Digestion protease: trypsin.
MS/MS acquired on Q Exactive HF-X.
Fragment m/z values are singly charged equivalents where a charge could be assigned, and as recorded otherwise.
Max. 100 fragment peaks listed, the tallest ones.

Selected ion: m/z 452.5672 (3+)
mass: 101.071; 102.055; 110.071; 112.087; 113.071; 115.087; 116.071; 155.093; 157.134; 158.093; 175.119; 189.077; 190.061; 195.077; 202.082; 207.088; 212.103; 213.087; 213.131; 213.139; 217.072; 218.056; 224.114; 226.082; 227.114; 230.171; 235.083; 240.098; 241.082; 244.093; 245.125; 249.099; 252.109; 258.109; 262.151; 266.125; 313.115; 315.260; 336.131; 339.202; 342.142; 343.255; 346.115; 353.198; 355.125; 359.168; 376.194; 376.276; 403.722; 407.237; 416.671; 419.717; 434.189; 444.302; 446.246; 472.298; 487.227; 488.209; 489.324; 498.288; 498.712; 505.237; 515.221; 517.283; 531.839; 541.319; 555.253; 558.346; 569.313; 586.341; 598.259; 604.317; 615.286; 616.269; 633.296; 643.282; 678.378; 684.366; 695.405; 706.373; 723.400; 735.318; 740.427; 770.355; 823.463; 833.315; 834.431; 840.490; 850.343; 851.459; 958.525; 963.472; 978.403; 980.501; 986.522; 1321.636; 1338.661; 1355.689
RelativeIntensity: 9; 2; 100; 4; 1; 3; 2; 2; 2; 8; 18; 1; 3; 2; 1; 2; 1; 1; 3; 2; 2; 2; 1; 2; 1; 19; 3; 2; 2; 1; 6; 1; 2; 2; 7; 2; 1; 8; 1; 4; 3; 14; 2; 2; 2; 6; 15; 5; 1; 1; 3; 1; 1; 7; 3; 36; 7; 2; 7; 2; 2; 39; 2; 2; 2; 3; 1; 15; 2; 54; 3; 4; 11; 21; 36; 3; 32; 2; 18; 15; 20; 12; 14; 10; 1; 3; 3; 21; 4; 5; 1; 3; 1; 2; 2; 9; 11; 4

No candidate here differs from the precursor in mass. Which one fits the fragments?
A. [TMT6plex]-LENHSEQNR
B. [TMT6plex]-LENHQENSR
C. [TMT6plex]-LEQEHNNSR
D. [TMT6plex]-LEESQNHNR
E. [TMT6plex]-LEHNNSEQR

B

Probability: 99%
Assignments:
101.071  immonium Q
102.055  immonium E
110.071  immonium H
112.087  immonium R-NH3
158.093  y_1-NH3
175.119  y_1
202.082  int NS
224.114  int NH-CO
226.082  int EN-H2O
230.171  tag ion
240.098  int QE-H2O
244.093  int EN
245.125  y_2-NH3
252.109  int NH
258.109  int QE
262.151  y_2
266.125  int HQ
315.260  a_1
343.255  b_1
353.198  b_4-H2O++
359.168  y_3-NH3
376.194  y_3
434.189  y_7-NH3++
444.302  a_2
472.298  b_2
487.227  y_4-H2O
488.209  y_4-NH3
498.712  y_8-NH3++
505.237  y_4
558.346  a_3
569.313  b_3-NH3
586.341  b_3
615.286  y_5-H2O
616.269  y_5-NH3
633.296  y_5
695.405  a_4
706.373  b_4-NH3
723.400  b_4
770.355  y_6
823.463  a_5
834.431  b_5-NH3
851.459  b_5
963.472  b_6-NH3
980.501  b_6
1355.689  parent